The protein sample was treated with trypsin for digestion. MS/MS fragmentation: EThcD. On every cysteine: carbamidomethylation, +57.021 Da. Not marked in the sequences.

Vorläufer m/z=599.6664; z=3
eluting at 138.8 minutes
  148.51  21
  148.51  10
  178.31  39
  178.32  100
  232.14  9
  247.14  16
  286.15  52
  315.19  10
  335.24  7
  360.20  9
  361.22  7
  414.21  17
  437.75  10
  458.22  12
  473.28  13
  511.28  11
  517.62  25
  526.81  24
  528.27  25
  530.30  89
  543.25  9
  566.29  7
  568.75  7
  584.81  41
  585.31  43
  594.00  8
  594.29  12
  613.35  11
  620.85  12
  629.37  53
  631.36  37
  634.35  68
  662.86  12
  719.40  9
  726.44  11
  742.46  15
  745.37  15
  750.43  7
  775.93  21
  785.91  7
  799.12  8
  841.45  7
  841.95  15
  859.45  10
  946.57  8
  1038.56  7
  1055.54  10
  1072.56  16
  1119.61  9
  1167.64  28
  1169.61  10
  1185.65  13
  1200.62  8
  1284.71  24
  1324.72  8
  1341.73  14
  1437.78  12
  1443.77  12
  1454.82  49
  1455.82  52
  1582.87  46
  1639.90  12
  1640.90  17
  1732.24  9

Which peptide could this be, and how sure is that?
VFPNVGMPNVLVGLQGR (99%)

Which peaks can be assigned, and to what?
232.14 y2, 247.14 b2, 315.19 y6(2+), 360.20 y3, 361.22 c3, 473.28 y4, 517.62 y15(3+), 526.81 y10(2+), 530.30 y5, 594.00 prec-NH3(3+), 613.35 z6, 620.85 y12(2+), 629.37 y6, 631.36 c6, 726.44 z7, 742.46 y7, 745.37 b7, 775.93 y15(2+), 841.45 z16(2+), 859.45 c8, 1055.54 b10, 1072.56 c10, 1167.64 z11, 1185.65 c11, 1284.71 c12, 1341.73 c13, 1454.82 c14, 1455.82 c14+i, 1582.87 c15, 1639.90 c16, 1640.90 c16+i